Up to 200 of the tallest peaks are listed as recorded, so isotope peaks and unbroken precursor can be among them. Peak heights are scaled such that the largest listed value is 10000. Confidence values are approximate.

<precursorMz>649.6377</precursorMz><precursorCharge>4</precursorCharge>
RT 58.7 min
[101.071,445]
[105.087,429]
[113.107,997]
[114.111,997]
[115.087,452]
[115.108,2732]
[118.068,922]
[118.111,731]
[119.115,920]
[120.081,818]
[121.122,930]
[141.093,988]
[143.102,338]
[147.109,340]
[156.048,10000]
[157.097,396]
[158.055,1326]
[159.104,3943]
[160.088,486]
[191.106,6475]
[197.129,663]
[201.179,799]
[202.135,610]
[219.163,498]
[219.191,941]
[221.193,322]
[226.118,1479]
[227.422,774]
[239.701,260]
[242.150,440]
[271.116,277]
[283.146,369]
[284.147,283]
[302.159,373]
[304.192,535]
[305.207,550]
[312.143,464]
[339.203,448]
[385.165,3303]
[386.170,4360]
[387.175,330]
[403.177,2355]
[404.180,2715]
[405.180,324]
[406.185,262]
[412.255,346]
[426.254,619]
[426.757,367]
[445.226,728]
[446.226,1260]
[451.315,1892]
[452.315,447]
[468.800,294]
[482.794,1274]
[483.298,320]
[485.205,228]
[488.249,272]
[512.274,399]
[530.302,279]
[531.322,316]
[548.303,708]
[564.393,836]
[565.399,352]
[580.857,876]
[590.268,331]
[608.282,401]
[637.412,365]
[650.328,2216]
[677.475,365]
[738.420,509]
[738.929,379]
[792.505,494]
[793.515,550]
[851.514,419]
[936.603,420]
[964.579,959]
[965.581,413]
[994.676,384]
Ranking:
#1 (itraq8)-RYNIIPVLSDILQESVK(itraq8)	90%
Formula: C104[13C]14H199N29[15N]2O33
Theoretical neutral mass: 2594.5257 Da
Precursor mass error: -1.5 ppm
Matched intensity: 21%
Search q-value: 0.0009
Neutral mass: 2594.522 Da
Residues whose order the peaks leave open: R1-N3, L8-E14, S15-V16
Identified fragments: immonium Q at 101.07; reporter ion at 113.11; reporter ion at 114.11; reporter ion at 115.11; reporter ion at 118.11; reporter ion at 119.12; reporter ion at 121.12; b4++ at 426.25; b4++ isotope at 426.76; y1 at 451.32; y1 isotope at 452.32; b5++ at 482.79; b5++ isotope at 483.30; b6++ at 531.32; b7++ at 580.86; y3 at 637.41; b3 at 738.42; b4 at 851.51; b5 at 964.58; b5 isotope at 965.58

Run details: The sample was sourced from Capra hircus. Conditions of this sample: strain: Anhui white goat; material: ovary; itraq mix: prepubertal and pubertal ovaries. Proteins were cut into peptides with trypsin. Measurements were performed with Q Exactive HF as the instrument.